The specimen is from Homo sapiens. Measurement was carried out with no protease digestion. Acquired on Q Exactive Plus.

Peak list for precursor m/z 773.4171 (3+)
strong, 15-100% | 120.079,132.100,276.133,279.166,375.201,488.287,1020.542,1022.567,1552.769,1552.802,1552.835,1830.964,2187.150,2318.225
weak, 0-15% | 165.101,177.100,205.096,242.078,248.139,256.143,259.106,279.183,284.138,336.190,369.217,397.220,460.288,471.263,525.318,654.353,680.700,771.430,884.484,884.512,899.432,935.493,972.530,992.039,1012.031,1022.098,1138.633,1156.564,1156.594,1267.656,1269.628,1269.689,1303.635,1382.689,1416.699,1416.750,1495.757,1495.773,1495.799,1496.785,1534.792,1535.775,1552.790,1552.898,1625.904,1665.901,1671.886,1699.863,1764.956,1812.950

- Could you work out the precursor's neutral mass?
  The m/z less the proton mass (1.00728), all multiplied by 3, is 2317.229 Da.

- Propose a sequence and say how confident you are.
  FQVLPWLKEKLQDEDLGFL
How sure: almost certain

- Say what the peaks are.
  132.10 -> y1, 279.17 -> y2, 336.19 -> y3, 1830.96 -> y15, 972.53 -> y16(2+), 276.13 -> b2, 375.20 -> b3, 488.29 -> b4, 771.43 -> b6, 884.51 -> b7, 1625.90 -> b13, 935.49 -> b15(2+), 992.04 -> b16(2+), 1020.54 -> b17(2+), 2187.15 -> b18, 1416.75 -> y12-H2O, 1812.95 -> y15-H2O, 259.11 -> b2-NH3, 471.26 -> b4-NH3, 1012.03 -> b17-NH3(2+), 248.14 -> a2, 460.29 -> a4, 205.10 -> int(GF), 256.14 -> int(PW-CO), 284.14 -> int(PW), 397.22 -> int(LPW), 525.32 -> int(PWLK), 120.08 -> imm(F)